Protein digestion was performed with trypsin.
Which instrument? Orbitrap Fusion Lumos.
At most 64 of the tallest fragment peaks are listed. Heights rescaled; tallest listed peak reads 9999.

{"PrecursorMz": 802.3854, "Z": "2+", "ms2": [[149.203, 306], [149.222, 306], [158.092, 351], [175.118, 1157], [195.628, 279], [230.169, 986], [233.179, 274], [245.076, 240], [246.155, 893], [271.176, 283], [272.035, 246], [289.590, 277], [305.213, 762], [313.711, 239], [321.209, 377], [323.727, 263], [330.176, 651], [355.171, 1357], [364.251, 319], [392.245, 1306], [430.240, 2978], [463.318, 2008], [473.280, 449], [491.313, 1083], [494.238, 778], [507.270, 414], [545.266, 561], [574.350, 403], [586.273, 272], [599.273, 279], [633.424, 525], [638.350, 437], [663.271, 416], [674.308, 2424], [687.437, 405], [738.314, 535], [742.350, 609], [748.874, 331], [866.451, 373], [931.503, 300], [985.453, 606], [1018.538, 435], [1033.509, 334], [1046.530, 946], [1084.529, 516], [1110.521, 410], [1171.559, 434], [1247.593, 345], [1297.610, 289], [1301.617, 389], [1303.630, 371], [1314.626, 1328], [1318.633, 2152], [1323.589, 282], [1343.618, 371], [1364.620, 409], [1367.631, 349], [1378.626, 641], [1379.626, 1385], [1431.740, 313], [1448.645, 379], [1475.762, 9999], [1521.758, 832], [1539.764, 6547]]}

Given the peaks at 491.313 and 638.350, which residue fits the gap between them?
Spacing 147.037 -> methionine (M) with oxidation, residue mass 147.035.

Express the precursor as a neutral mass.
(m/z − 1.00728) × 2 = 1602.756 Da.

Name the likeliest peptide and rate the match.
(+304.21)-SVM(+15.99)IDEDM(+15.99)TAR (prob. 0.99)

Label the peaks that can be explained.
ion	m/z
y1-17	158.092
y1	175.118
y2	246.155
intact tag	305.213
y3-17	330.176
a1	364.251
b1	392.245
y4-64	430.240
a2	463.318
b2	491.313
y4	494.238
y5-64	545.266
b3-64	574.350
b3	638.350
y6-64	674.308
b4-64	687.437
b5	866.451
b6-64	931.503
b7-64	1046.530
b7	1110.521

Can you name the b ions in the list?
b1, b2, b3, b5 and b7.

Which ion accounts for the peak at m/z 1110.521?
m/z 1110.521: b7, the first 7 residues (SVMIDED), charge 1+.